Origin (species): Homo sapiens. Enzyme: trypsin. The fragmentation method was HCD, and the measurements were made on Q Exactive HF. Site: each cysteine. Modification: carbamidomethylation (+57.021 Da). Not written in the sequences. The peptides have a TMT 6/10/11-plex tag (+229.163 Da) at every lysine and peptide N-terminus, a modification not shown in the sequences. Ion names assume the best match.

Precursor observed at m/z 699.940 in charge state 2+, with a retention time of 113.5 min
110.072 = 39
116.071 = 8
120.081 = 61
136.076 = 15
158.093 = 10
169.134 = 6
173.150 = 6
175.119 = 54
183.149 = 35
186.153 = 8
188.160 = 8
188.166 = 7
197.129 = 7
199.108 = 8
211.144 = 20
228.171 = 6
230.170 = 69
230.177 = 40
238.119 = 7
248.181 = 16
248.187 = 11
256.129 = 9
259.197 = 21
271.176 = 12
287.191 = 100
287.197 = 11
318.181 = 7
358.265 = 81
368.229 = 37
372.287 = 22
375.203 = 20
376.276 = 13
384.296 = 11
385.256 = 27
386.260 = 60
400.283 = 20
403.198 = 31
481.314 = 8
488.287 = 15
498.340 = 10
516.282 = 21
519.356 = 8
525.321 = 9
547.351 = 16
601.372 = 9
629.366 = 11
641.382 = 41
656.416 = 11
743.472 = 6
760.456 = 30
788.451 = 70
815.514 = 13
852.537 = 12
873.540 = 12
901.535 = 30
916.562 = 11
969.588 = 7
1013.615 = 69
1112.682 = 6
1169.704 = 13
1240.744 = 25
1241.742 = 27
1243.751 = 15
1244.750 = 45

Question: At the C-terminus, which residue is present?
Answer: Arginine, R.

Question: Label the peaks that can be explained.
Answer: 287.19 -> b1, 358.27 -> a2, 788.45 -> b6, 1013.62 -> y9, 230.17 -> whole tag, 120.08 -> imm(F), 386.26 -> b2, 175.12 -> y1, 641.38 -> b5, 368.23 -> y3-NH3, 183.15 -> internal LP-CO, 403.20 -> internal PTGF, 760.46 -> a6, 901.54 -> b7, 385.26 -> y3, 259.20 -> a1, 516.28 -> internal PTGFI, 211.14 -> internal LP, 815.51 -> y7, 873.54 -> a7, 271.18 -> y2-NH3, 629.37 -> internal PTGFIL, 916.56 -> y8, 158.09 -> y1-NH3, 498.34 -> y4, 256.13 -> internal PTG, 481.31 -> y4-NH3, 199.11 -> internal PT, 197.13 -> internal VP, 238.12 -> internal PTG-H2O, 318.18 -> internal GFI, 1112.68 -> y10, 169.13 -> internal VP-CO

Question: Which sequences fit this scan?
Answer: GVPTGFILPIR (0.99)

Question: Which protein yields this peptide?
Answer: C-1-tetrahydrofolate synthase, cytoplasmic (MTHFD1, P11586), residues 879 to 889.

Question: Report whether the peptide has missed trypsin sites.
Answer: None.

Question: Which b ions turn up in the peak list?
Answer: b1, b2, b5, b6 and b7.

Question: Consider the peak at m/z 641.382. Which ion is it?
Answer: m/z 641.382 is labelled b5, which refers to the first 5 residues (GVPTG), charge 1+.